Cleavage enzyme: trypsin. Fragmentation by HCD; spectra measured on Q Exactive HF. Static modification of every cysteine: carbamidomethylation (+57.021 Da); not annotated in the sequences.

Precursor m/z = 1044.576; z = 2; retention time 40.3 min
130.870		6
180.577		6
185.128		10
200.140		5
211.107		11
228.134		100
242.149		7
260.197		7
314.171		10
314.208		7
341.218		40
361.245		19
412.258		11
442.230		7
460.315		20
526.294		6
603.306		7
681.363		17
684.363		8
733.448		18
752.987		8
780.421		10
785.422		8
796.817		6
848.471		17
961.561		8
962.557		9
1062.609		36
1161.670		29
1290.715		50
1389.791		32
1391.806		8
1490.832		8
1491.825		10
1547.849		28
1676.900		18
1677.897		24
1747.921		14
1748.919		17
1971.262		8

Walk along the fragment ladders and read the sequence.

Taking the precursor at m/z 1044.576 with its charge of 2+, we get a neutral mass of 2087.137 Da.

y series, read from the C-terminus, beginning at water plus a proton (19.018):
y2 260.197: +241.179 = perhaps K + L/I (order unknown)
y3 361.245: +101.048 = T
y4 460.315: +99.070 = V
y? 733.448: +273.133 = perhaps C(+57.02) + L/I (order unknown)
y? 848.471: +115.023 = D
y? 961.561: +113.090 = L/I
y? 1062.609: +101.048 = T
y? 1161.670: +99.061 = V
y? 1290.715: +129.045 = E
y? 1389.791: +99.076 = V
y? 1490.832: +101.041 = T
y? 1547.849: +57.017 = G
y? 1676.900: +129.051 = E
y? 1747.921: +71.021 = A
Interval from the last y ion to the full peptide (MH+): 340.22 = an open gap

b series, read from the N-terminus, beginning at a proton (1.007):
b2 228.134: +227.127 = perhaps A + R, or L/I + N, or Q + V (order unknown)
b3 341.218: +113.084 = L/I
b4 412.258: +71.040 = A

The steps fix (227.127 Da)LAEGTVEVTLD(273.133 Da)VT(241.179 Da), where a mass stands for residues that they leave open. Leu and Ile weigh the same, so both are written L.

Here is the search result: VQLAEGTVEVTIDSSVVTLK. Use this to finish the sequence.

227.127: VQ, 227.127 by calculation
273.133: SSV, 273.132 by calculation
241.179: LK, 241.179 by calculation
The whole peptide comes to 2087.136 Da, against 2087.137 measured.

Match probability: 99%
Fragment assignments: 185.128 (int(LA)); 200.140 (a2); 211.107 (b2-NH3); 228.134 (b2); 242.149 (int(QL)); 260.197 (y2); 314.171 (int(LAE)); 314.208 (int(VTI)); 341.218 (b3); 361.245 (y3); 412.258 (b4); 442.230 (int(QLAE)); 460.315 (y4); 681.363 (b7-H2O); 733.448 (y7); 780.421 (b8-H2O); 848.471 (y8); 961.561 (y9); 962.557 (y9 M+1); 1062.609 (y10); 1161.670 (y11); 1290.715 (y12); 1389.791 (y13); 1490.832 (y14); 1491.825 (y14 M+1); 1547.849 (y15); 1676.900 (y16); 1677.897 (y16 M+1); 1747.921 (y17); 1748.919 (y17 M+1)